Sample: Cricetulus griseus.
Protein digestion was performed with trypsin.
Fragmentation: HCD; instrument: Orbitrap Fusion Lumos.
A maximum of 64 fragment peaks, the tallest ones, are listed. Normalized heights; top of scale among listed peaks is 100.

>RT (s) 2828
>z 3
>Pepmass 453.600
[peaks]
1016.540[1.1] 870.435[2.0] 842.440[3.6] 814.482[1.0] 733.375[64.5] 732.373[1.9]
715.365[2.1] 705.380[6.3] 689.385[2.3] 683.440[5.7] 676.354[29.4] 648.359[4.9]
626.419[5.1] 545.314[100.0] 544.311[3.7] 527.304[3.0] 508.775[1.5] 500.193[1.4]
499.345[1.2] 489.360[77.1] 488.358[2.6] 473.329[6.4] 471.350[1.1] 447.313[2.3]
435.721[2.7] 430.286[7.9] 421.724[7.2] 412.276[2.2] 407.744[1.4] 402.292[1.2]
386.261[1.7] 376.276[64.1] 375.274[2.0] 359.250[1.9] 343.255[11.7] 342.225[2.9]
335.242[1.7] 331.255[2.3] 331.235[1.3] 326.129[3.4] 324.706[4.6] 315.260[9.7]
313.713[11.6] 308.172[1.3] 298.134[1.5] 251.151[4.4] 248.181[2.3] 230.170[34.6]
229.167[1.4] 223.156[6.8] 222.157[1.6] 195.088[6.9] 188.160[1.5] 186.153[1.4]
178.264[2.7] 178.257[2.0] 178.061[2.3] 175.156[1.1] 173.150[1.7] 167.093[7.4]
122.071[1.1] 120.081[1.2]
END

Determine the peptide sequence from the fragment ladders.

With m/z 453.600 and charge 3+, the precursor has a neutral mass of 1357.778 Da.

y series, reading in from the C-terminus, initial value water plus a proton (19.018):
y1 376.276: +357.258 = K(+229.16)
y2 489.360: +113.084 = L/I
y3 626.419: +137.059 = H
y4 683.440: +57.021 = G
y5 814.482: +131.042 = M
y7 1016.540: +202.058 = possibly A + M, or D + S (order not shown)
Spacing between the final y ion and MH+: 342.25 = L/I with the terminal +229.16

From the N-terminus, the b series, with one proton (1.007) as its origin:
b1 343.255: +342.248 = L/I with the terminal +229.16
b2 430.286: +87.031 = S
b3 545.314: +115.028 = D
b4 676.354: +131.040 = M
b5 733.375: +57.021 = G
b6 870.435: +137.060 = H
(MH+ - H2O) less the final b ion: 470.34 = possibly K(+229.16) + L/I (order not shown)

The matched peptide reads (tmt)-ISDMGHLK(tmt) and has a calculated mass of 1357.779 Da. These steps cannot tell L from I.

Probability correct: 99%
Marked peaks: 545.314 -> b3+, 489.360 -> y2+, 733.375 -> b5+, 376.276 -> y1+, 230.170 -> cleaved tag, 676.354 -> b4+, 343.255 -> b1+, 313.713 -> y3++, 315.260 -> a1+, 430.286 -> b2+, 167.093 -> int(GH-CO), 195.088 -> int(GH), 223.156 -> int(HL-CO), 705.380 -> a5+, 683.440 -> y4+, 626.419 -> y3+, 648.359 -> a4+, 251.151 -> int(HL), 842.440 -> a6+, 326.129 -> int(MGH), 527.304 -> b3-H2O+, 342.225 -> y4++, 435.721 -> b6++, 412.276 -> b2-H2O+, 715.365 -> b5-H2O+, 870.435 -> b6+, 359.250 -> y1-NH3+, 508.775 -> y7++, 407.744 -> y5++, 308.172 -> int(GHL), 402.292 -> a2+, 1016.540 -> y7+, 471.350 -> y2-H2O+, 814.482 -> y5+